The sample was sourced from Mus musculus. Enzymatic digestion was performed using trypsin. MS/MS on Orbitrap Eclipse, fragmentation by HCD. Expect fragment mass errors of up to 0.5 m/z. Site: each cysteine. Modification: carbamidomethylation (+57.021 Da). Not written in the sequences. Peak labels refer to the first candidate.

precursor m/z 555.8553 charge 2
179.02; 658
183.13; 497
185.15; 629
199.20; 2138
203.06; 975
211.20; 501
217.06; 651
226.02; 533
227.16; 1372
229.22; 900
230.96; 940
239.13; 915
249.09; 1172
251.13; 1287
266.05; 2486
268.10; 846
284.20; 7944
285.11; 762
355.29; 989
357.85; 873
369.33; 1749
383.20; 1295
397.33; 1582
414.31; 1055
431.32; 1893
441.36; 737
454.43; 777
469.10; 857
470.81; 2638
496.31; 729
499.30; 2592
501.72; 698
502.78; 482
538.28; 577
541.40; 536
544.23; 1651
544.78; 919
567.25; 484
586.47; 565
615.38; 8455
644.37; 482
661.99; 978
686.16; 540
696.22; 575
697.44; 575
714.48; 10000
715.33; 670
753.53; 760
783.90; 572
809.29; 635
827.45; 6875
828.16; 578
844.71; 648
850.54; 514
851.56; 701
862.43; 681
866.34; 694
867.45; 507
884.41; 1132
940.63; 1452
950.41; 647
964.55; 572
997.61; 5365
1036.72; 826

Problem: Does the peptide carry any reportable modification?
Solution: Modifications to report: none.

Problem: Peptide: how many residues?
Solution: The peptide is 10 residues long.

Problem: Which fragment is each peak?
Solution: 284.20 y2 or b3, 357.85 y6^2, 369.33 a4, 397.33 b4, 414.31 y7^2 or y3-17, 431.32 y3, 470.81 y8^2, 496.31 b5, 499.30 y9^2, 544.23 y4, 615.38 y5, 714.48 y6, 715.33 y6 isotope, 827.45 y7, 940.63 y8, 964.55 b9, 997.61 y9

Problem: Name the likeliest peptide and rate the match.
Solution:
- IGLLVAIFHK | 99%

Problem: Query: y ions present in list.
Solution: y3, y4, y5, y6, y7, y8 and y9.

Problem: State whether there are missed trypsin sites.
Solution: No site was missed.

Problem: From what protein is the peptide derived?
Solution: Protein S100-A6 (S100a6, P14069), residues 9 to 18.